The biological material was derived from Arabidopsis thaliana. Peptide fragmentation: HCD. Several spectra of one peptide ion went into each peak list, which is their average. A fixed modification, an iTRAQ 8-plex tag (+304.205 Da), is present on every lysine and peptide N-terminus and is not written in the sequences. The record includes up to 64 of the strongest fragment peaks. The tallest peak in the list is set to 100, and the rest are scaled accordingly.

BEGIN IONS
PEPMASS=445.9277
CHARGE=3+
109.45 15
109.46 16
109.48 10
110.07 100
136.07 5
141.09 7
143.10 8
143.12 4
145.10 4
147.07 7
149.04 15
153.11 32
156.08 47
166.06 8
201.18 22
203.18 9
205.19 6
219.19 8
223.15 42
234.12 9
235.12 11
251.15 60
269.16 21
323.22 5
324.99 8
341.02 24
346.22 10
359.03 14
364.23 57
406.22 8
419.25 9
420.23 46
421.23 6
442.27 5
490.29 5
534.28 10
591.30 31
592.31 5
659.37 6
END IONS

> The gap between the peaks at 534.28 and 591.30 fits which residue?
Spacing 57.02 -> glycine (G), residue mass 57.02.

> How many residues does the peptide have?
Length: 9 residues.

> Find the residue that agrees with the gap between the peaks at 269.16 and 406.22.
The spacing comes out at 137.06. That corresponds to histidine (H), residue mass 137.06.

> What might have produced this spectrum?
DNGLLLHIH (very high)

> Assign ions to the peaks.
110.07 = Imm-H; 156.08 = y1; 251.15 = y2-18; 269.16 = y2; 364.23 = LLH internal; 406.22 = y3; 420.23 = b1; 421.23 = b1 13C; 534.28 = b2; 591.30 = b3

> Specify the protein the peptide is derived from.
Ribulose bisphosphate carboxylase large chain (rbcL, O03042), residues 286 to 294.

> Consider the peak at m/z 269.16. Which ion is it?
The peak at m/z 269.16 comes from y2, that is, the last 2 residues (IH), charge 1+.